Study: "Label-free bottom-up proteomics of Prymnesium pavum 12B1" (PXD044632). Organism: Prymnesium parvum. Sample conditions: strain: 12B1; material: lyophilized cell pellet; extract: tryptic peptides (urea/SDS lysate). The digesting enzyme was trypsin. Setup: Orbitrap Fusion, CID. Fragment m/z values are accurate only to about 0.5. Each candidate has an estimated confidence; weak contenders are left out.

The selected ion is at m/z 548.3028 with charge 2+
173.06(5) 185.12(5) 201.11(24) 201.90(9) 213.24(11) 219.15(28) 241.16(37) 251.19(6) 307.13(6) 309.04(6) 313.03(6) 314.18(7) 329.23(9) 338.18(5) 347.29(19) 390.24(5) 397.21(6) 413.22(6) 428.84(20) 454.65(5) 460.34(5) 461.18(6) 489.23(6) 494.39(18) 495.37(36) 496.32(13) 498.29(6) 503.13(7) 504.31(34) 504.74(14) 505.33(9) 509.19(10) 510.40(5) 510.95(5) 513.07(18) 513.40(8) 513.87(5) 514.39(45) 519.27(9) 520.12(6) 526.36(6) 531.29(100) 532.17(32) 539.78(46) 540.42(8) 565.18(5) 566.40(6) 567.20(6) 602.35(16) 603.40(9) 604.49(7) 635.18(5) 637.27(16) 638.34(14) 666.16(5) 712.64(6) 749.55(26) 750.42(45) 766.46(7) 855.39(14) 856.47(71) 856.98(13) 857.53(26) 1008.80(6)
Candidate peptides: {"(+27.99)-VLPGVAALQEA": "90%"}
Mods: formylation on the N-terminus | Elemental formula: C49H82N12O16 | Theoretical neutral mass: 1094.5972 Da | Precursor mass error: -5.6 ppm | Intensity explained: 41% | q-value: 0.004 | From protein: Phosphoglycerate kinase (AB1Y20_022475, A0AB34JJ34) | Location: 474-484 | Organism: Prymnesium parvum | Measured neutral mass: 1094.591 Da | Order taken from the database: V1-L2, G4-V5, E10-A11
Fragment assignments:
* 531.29 = y5
* 539.78 = prec-H2O++
* 241.16 = b2
* 532.17 = y5 13C
* 219.15 = y2
* 749.55 = b8
* 201.11 = y2-H2O
* 347.29 = y3
* 494.39 = b5
* 602.35 = y6
* 855.39 = y9
* 213.24 = a2
* 329.23 = y3-H2O
* 513.40 = y5-H2O
* 460.34 = y4
* 338.18 = b3